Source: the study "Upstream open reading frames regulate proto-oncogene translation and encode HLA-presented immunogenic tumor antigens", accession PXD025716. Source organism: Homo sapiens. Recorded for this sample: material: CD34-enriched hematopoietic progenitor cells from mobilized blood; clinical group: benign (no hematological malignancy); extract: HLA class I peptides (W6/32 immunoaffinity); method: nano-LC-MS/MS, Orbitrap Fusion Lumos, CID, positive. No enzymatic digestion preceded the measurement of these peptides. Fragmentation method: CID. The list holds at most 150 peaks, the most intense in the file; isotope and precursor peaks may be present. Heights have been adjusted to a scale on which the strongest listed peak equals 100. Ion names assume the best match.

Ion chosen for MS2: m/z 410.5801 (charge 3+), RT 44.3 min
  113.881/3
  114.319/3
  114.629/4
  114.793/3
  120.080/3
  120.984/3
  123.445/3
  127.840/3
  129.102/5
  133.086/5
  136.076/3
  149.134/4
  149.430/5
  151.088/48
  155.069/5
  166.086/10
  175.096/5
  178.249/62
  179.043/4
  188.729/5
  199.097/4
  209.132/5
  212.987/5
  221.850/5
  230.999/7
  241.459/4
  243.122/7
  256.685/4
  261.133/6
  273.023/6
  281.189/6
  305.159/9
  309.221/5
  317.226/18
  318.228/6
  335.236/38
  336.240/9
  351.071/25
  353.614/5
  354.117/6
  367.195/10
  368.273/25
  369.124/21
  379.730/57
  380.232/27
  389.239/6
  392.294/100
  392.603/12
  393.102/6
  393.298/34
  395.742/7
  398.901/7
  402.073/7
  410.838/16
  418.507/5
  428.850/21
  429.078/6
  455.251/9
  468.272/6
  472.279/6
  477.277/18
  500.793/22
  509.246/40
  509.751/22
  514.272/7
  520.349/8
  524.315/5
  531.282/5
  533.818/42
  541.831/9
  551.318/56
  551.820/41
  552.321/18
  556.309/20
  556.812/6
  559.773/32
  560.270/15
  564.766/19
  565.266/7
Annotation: 379.730 is y6^2, 551.318 is y9^2, 551.820 is y9^2 iso1, 380.232 is y6^2 iso1, 500.793 is y8^2, 552.321 is y9^2 iso2, 166.086 is y1, 455.251 is b4-NH3, 520.349 is y4, 472.279 is b4, 524.315 is b9-NH3^2, 120.080 is immonium F
Proposed peptide: KTLETHIKIF
Reliability: 0.98
Molecular formula: C58H96N14O15 | Calculated monoisotopic mass: 1228.7180 Da | Precursor mass error: +0.4 ppm | Backbone bonds with an ion: 5 of 9 | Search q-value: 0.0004 | Source protein: Activity-dependent neuroprotector homeobox protein (ADNP, Q9H2P0) | Residues: 119-128 | Organism: Homo sapiens | Precursor neutral mass: 1228.718 Da | Order not fixed by the main ion series: L3-E4, T5-H6, I7-I9